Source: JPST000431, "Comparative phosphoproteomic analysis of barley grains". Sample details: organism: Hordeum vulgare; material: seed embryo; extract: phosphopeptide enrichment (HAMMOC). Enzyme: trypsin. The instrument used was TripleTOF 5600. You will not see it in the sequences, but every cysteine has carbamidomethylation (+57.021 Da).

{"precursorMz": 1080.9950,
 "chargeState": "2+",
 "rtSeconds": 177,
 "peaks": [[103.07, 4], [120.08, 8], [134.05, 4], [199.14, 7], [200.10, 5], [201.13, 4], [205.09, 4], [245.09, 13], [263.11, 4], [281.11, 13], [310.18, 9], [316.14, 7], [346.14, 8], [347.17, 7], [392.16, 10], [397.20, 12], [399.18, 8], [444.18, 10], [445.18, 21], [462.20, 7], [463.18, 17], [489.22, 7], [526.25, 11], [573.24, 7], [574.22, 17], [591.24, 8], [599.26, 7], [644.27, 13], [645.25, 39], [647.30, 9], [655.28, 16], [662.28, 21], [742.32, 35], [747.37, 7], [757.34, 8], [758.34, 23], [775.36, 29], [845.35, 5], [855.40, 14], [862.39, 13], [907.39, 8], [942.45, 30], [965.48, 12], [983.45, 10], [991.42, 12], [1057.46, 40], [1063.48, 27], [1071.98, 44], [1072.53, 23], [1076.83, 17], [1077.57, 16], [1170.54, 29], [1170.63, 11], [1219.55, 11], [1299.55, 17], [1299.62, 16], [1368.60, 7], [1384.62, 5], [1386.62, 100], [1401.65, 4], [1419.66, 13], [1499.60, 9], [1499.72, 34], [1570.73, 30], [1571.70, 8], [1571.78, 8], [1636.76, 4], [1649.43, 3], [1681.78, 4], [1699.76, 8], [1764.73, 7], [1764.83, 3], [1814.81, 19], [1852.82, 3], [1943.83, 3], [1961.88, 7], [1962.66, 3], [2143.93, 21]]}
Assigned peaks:
- y2, 310.18
- y3, 397.20
- y4, 526.25
- y5, 655.28
- y6, 742.32
- y7, 855.40
- y8, 942.45
- y9, 1057.46
- y10, 1170.54
- y12, 1386.62
- y13, 1499.72
- y14, 1570.73
- y15, 1699.76
- y16, 1814.81
- y17, 1961.88
- b2, 200.10
- b3, 347.17
- b4, 462.20
- b5, 591.24
- b6, 662.28
- b7, 775.36
- b8, 862.39
- b9, 991.42
- b11, 1219.55
- b13, 1419.66
- y12-H2O, 1368.60
- y15-H2O, 1681.78
- y17-H2O, 1943.83
- b4-H2O, 444.18
- b4-NH3, 445.18
- b5-H2O, 573.24
- b5-NH3, 574.22
- b6-H2O, 644.27
- b6-NH3, 645.25
- b7-H2O, 757.34
- b7-NH3, 758.34
- b8-NH3, 845.35
- b13-H2O, 1401.65
- precursor-H2O++, 1071.98
Proposed sequence: QAFDEAISELDSLSEESYK 0.99
Mods: none; Theoretical neutral mass: 2159.9746 Da; Matched intensity: 66%; Bonds covered: 16 of 18; Neutral mass: 2159.975 Da; Residues whose order the peaks leave open: Q1-A2, Y18-K19